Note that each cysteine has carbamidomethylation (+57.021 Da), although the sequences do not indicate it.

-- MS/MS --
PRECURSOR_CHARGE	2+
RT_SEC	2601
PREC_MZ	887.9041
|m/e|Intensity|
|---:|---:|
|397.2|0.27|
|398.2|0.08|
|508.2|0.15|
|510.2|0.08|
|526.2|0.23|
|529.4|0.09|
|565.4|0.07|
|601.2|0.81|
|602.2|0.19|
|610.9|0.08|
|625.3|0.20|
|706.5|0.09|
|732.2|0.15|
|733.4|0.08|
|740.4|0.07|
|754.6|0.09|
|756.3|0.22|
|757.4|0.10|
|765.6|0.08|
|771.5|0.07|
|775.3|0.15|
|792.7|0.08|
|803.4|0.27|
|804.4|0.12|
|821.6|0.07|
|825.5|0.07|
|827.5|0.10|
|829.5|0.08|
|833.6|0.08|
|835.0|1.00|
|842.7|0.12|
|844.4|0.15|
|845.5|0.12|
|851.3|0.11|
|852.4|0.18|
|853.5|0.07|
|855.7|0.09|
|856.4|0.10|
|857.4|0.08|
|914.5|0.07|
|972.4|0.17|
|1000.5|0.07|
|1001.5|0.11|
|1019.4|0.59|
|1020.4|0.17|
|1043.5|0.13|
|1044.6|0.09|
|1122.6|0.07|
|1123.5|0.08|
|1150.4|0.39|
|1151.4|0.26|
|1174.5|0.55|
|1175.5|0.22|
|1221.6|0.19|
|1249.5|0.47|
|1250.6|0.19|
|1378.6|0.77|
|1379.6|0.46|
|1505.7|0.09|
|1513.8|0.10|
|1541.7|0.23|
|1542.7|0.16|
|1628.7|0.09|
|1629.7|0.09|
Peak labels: 601.2 = b5, 1378.6 = b12, 1019.4 = b9, 1174.5 = y10, 1249.5 = b11, 1379.6 = b12 isotope, 1150.4 = b10, 803.4 = b7, 397.2 = y3, 1151.4 = b10 isotope, 1541.7 = b13, 526.2 = y4, 756.3 = y6, 1175.5 = y10 isotope, 625.3 = y5, 602.2 = b5 isotope, 1250.6 = b11 isotope, 972.4 = y8, 1020.4 = b9 isotope, 1542.7 = b13 isotope, 508.2 = y4-H2O, 732.2 = b6, 1043.5 = y9, 804.4 = b7 isotope, 757.4 = y6 isotope, 1505.7 = y13, 1628.7 = b14, 1044.6 = y9 isotope, 1629.7 = b14 isotope, 733.4 = b6 isotope, 510.2 = b9++, 398.2 = y3 isotope, 1122.6 = a10, 771.5 = b13++
Best candidate: IRDTDMASEMVEYSK
How sure: confident
Monoisotopic mass: 1773.7913 Da
Backbone bonds with an ion: 10 of 14
Observed mass: 1773.794 Da

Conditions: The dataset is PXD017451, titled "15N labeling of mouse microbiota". The sample: organism: Mus musculus gut microbiota; material: stool; treatment: 15N-labelled diet; mixture: labelled sample plus unlabelled day 0 reference. Protease for the digest: trypsin. The measurements used LTQ Orbitrap Elite as the mass spectrometer and CID for fragmentation. Fragment tolerance: 0.5 m/z.